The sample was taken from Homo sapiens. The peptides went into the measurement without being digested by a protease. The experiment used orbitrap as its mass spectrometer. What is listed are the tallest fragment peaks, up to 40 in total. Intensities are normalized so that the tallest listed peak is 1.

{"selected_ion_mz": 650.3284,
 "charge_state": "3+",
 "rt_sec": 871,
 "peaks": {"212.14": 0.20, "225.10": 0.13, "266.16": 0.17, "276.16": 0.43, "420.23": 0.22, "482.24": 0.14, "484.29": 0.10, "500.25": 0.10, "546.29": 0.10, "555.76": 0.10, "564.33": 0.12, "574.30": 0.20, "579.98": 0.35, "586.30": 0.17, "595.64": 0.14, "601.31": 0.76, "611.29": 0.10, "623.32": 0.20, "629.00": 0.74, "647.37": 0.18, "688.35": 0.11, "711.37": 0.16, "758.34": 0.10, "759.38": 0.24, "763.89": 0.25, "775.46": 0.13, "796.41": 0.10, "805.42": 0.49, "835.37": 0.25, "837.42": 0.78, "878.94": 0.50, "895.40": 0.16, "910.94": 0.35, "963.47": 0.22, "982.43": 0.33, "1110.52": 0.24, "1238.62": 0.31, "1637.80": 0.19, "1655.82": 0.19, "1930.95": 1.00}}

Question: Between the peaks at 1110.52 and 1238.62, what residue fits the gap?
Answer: The difference is 128.10, which corresponds to lysine (K), residue mass 128.09.

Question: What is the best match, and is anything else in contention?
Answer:
- KM(ox)GVAAHKKSHEESHKE (very strong, 99%)

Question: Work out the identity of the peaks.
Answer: 212.14 [b2-CH4SO]; 225.10 [internal SH]; 266.16 [internal HK]; 276.16 [y2]; 420.23 [b8^2+]; 482.24 [y4-H2O]; 484.29 [b9^2+]; 500.25 [y4]; 555.76 [y9^2+]; 574.30 [b6]; 611.29 [y5-H2O]; 629.00 [precursor-CH4SO^3+]; 647.37 [b7-CH4SO]; 688.35 [y11^2+]; 711.37 [b7]; 758.34 [y6]; 759.38 [y13^2+]; 775.46 [b8-CH4SO]; 837.42 [b15^2+]; 878.94 [y16-CH4SO^2+]; 895.40 [y7]; 910.94 [y16^2+]; 982.43 [y8]; 1110.52 [y9]; 1238.62 [y10]; 1655.82 [b15-H2O]

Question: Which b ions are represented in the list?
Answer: b6, b7, b8, b9 and b15.